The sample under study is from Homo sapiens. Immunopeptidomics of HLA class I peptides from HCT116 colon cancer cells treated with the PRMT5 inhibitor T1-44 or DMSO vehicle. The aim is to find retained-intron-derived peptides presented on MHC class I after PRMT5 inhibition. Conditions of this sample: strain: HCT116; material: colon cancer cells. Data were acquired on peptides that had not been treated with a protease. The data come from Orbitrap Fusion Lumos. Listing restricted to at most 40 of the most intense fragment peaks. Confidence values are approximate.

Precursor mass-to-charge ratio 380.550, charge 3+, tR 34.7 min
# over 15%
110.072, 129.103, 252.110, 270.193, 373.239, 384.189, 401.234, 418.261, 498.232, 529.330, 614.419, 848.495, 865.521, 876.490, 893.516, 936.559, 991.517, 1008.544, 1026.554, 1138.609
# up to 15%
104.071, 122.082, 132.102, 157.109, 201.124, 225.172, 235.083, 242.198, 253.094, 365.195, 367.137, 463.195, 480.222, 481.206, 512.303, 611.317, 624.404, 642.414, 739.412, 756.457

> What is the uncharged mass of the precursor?
1138.628 Da; that is (m/z − 1.00728) times 3.

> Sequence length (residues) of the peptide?
9 amino acid residues.

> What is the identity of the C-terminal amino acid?
That is leucine or isoleucine (L/I).

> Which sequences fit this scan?
1. RLMKINHDL | 0.99

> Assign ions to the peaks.
110.072 Imm-H | 132.102 y1 | 242.198 a2 | 252.110 internal-NH | 253.094 internal-HD | 270.193 b2 | 365.195 internal-INH | 367.137 internal-NHD | 373.239 a3 | 384.189 y3 | 401.234 b3 | 480.222 y4-H2O | 481.206 y4-NH3 | 498.232 y4 | 512.303 b4-NH3 | 529.330 b4 | 611.317 y5 | 614.419 a5 | 624.404 b5-H2O | 642.414 b5 | 739.412 y6 | 756.457 b6 | 865.521 a7 | 876.490 b7-NH3 | 893.516 b7 | 991.517 b8-NH3 | 1008.544 b8

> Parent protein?
RILP-like protein 1 (RILPL1, Q5EBL4), residues 200 to 208.

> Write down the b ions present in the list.
b2, b3, b4, b5, b6, b7 and b8.

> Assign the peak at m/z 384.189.
The m/z 384.189 peak is y3, meaning the last 3 residues (HDL), charge 1+.